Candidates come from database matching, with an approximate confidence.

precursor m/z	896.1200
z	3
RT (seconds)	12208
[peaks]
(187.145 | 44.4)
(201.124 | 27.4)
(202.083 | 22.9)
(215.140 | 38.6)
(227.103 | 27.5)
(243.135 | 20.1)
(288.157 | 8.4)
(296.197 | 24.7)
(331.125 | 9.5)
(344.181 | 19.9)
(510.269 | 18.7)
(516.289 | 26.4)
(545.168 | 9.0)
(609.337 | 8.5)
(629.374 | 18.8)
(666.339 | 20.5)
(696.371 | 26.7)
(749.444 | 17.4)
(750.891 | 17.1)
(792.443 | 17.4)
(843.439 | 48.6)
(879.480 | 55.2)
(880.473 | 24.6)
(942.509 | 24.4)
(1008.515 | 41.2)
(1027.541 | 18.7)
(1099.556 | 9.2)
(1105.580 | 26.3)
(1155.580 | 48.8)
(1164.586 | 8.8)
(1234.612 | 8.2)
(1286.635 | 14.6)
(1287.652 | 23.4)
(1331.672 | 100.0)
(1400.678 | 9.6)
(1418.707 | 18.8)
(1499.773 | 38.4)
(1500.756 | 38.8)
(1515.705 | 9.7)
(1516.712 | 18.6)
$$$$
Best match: [+42.0106]-ADQEELVKISLSPEYVFSVSTFR
ID confidence: 90%
Elemental formula: C122H188N28O40; Calculated monoisotopic mass: 2685.3538 Da; Mass error: -5.8 ppm; Explained intensity: 32%; From protein: Collagen alpha-3(VI) chain (COL6A3, P12111); Location: 1373-1395; Taxon: Homo sapiens; Neutral mass: 2685.338 Da
Peak assignments: 288.157 (int. SLS) | 510.269 (y_4) | 609.337 (y_5) | 666.339 (y_11++) | 696.371 (y_6) | 843.439 (y_7) | 942.509 (y_8) | 1105.580 (y_9) | 1234.612 (y_10) | 1331.672 (y_11) | 1400.678 (y_12-H2O) | 1418.707 (y_12)

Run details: The sample was prepared from Homo sapiens. Sample conditions: material: colon mucosa biopsy (sigmoid); clinical group: healthy control; method: nanoLC C18, Q Exactive Plus, positive DDA, label-free. The technique used to fragment the peptides was HCD.